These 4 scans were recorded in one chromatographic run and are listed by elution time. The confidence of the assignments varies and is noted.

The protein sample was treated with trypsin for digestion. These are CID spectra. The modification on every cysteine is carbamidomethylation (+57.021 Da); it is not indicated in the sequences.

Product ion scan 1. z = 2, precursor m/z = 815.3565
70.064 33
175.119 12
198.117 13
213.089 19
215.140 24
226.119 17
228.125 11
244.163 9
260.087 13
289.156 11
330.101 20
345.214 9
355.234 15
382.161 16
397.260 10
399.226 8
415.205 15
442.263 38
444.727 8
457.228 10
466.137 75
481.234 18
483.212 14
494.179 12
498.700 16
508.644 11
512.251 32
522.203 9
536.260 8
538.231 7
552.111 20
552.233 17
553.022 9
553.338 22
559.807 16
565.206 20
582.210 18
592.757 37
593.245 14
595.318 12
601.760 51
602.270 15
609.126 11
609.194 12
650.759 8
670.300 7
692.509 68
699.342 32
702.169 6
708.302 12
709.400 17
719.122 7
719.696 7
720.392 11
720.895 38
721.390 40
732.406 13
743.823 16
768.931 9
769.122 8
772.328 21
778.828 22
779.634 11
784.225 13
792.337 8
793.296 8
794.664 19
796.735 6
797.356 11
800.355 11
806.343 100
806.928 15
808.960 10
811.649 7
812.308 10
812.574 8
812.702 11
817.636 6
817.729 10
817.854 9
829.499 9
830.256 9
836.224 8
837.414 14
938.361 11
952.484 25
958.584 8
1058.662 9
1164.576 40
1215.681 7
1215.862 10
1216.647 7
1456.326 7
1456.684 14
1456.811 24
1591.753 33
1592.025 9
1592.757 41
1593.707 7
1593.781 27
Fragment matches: no assignments
Peptide matches: unassigned

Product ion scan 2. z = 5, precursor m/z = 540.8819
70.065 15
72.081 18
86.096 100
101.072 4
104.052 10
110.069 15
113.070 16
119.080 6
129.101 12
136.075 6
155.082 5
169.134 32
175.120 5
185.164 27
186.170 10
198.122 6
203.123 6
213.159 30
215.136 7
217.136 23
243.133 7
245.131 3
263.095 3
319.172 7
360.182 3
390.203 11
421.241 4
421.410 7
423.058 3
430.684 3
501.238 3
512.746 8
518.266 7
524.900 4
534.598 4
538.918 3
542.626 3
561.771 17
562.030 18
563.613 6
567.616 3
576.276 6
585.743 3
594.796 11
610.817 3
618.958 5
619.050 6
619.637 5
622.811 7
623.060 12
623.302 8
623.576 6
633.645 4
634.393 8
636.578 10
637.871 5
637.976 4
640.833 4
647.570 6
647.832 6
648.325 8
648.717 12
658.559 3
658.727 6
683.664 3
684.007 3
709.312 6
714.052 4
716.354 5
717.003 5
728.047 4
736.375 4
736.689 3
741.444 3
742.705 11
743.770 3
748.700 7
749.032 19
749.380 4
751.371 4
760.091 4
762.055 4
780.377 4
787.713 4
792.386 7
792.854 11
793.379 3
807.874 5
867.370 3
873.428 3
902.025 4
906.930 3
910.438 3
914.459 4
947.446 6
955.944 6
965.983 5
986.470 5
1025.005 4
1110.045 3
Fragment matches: 70.065 -> imm(P), 72.081 -> imm(V), 86.096 -> imm(L/I), 101.072 -> imm(Q), 104.052 -> imm(M), 110.069 -> imm(H), 175.120 -> y(1), 185.164 -> a(2), 213.159 -> b(2), 319.172 -> y(3), 390.203 -> y(4), 501.238 -> y(5)-NH3, 518.266 -> y(5), 716.354 -> y(19)+++, 748.700 -> y(20)+++, 792.386 -> y(21)+++, 914.459 -> b(16)++, 947.446 -> y(17)-NH3++
Peptide matches:
* IVLMPVHTDADIDKIQLEIQAGSR and a potassium ion in place of a proton (+37.956 Da), position not fixed by the fragments | toss-up, 40%

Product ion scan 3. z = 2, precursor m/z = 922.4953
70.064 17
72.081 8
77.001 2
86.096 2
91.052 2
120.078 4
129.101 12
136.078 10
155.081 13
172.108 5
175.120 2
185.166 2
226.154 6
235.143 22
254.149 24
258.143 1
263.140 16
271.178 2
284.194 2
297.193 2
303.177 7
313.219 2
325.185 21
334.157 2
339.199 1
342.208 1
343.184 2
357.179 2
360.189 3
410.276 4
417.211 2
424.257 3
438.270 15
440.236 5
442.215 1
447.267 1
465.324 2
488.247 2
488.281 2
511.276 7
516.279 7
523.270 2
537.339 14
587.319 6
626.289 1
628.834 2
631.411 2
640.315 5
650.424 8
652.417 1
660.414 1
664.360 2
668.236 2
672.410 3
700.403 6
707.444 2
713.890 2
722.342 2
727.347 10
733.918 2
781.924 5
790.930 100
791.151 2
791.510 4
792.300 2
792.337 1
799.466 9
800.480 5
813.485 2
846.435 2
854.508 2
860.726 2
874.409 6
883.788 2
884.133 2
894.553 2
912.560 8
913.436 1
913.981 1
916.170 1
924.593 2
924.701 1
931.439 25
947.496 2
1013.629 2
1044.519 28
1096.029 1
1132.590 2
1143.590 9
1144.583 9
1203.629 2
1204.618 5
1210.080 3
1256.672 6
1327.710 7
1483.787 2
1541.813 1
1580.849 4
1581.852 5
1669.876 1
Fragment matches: 70.064 -> imm(P), 72.081 -> imm(V), 86.096 -> imm(L/I), 120.078 -> imm(F), 136.078 -> imm(Y), 155.081 -> int. PG, 175.120 -> y(1), 235.143 -> a(2), 254.149 -> int. VPG, 263.140 -> b(2), 284.194 -> int. VAL, 303.177 -> y(2), 325.185 -> int. PGVA, 360.189 -> b(3), 417.211 -> b(4), 438.270 -> int. PGVAL, 440.236 -> y(3), 511.276 -> y(4), 516.279 -> b(5), 537.339 -> int. PGVALV, 587.319 -> b(6), 628.834 -> y(11)++, 640.315 -> y(5), 664.360 -> y(12)++, 672.410 -> a(7), 700.403 -> b(7), 713.890 -> y(13)++, 727.347 -> y(6), 781.924 -> y(15)-H2O++, 790.930 -> y(15)++, 799.466 -> b(8), 874.409 -> y(7), 894.553 -> b(9)-H2O, 912.560 -> b(9), 913.436 -> y(8)-H2O, 931.439 -> y(8), 1044.519 -> y(9), 1143.590 -> y(10), 1256.672 -> y(11), 1327.710 -> y(12), 1483.787 -> y(14), 1580.849 -> y(15), 1581.852 -> y(15) 13C
Peptide matches:
* YVPGVALVLGFSEAHQR at M+1 | near certain, 99%
Theoretical neutral mass: 1841.9788 Da; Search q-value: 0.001; Order not shown by the fragments: Y1-V2

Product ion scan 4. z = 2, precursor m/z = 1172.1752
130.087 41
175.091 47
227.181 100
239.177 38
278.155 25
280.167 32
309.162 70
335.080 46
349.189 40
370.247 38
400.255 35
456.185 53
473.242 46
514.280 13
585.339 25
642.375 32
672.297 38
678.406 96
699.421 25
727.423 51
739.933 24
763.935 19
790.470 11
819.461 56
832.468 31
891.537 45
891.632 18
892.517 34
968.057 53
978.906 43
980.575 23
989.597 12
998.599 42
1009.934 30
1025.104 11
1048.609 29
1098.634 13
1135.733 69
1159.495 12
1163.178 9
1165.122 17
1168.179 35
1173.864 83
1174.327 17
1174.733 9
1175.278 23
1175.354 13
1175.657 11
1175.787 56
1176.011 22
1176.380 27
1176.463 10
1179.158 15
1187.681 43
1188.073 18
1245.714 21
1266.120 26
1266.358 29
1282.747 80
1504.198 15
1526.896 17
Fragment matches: 130.087 -> y(1)-NH3, 278.155 -> y(2), 349.189 -> y(3), 585.339 -> b(11)++, 739.933 -> b(14)-H2O++, 790.470 -> b(15)-H2O++, 891.537 -> b(17)++, 892.517 -> y(17)++, 1025.104 -> b(20)-NH3++, 1098.634 -> b(10), 1163.178 -> precursor-H2O++, 1245.714 -> y(12), 1282.747 -> b(12), 1526.896 -> y(15)
Peptide matches:
* AVIFETRPALALITTIANVAMK | likely, 70%